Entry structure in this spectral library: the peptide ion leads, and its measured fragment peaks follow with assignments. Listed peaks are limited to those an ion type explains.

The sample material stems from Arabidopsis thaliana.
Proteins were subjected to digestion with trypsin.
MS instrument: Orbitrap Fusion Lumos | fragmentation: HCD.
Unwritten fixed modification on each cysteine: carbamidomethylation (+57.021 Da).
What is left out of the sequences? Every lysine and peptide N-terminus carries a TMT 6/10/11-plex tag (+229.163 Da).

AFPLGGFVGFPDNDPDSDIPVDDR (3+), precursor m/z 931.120
120.081 76 immonium F
175.119 29 y(1)
185.092 10 int. PD-CO
213.087 18 int. PD
230.171 18 whole tag
290.146 57 y(2)
301.209 12 b(1)
327.131 10 int. PDN
415.146 22 int. DPDS
442.159 39 int. PDND
448.277 50 b(2)
601.296 96 y(5)
658.414 17 b(4)
714.380 46 y(6)
715.436 10 b(5)
772.458 90 b(6)
891.531 30 a(7)
898.434 8 y(8)-H2O
916.438 39 y(8)
919.526 82 b(7)
1018.595 28 b(8)
1075.616 76 b(9)
1128.519 100 y(10)
1194.690 21 a(10)
1222.680 23 b(10)
1357.579 9 y(12)
1569.670 24 y(14)
How sure: 99%

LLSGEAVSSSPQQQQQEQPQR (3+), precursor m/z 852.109
175.119 17 y(1)
226.119 22 int. PQ
230.170 8 whole tag
257.125 11 int. QQ
343.255 8 b(1)
354.177 10 int. PQQ
383.204 11 y(3)-NH3
400.231 72 y(3)
456.339 8 b(2)
528.290 22 y(4)
543.371 8 b(3)
600.393 8 b(4)
657.333 13 y(5)
697.843 8 y(11)++
729.435 53 b(5)
772.478 7 a(6)
785.390 18 y(6)
800.472 100 b(6)
899.540 45 b(7)
913.449 20 y(7)
986.571 21 b(8)
1024.474 8 y(8)-NH3
1041.507 24 y(8)
1055.594 16 b(9)-H2O
1073.601 11 b(9)
1132.644 11 a(10)
1142.625 23 b(10)-H2O
1152.544 8 y(9)-NH3
1160.636 22 b(10)
1169.566 24 y(9)
1394.674 37 y(11)
How sure: 99%

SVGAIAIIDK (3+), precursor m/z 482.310
230.170 20 whole tag
376.276 60 y(1)
473.293 12 b(3)
491.303 100 y(2)
516.336 10 a(4)
544.330 78 b(4)
604.387 81 y(3)
629.419 8 a(5)
657.414 70 b(5)
717.472 15 y(4)
728.452 84 b(6)
841.536 15 b(7)
How sure: 99%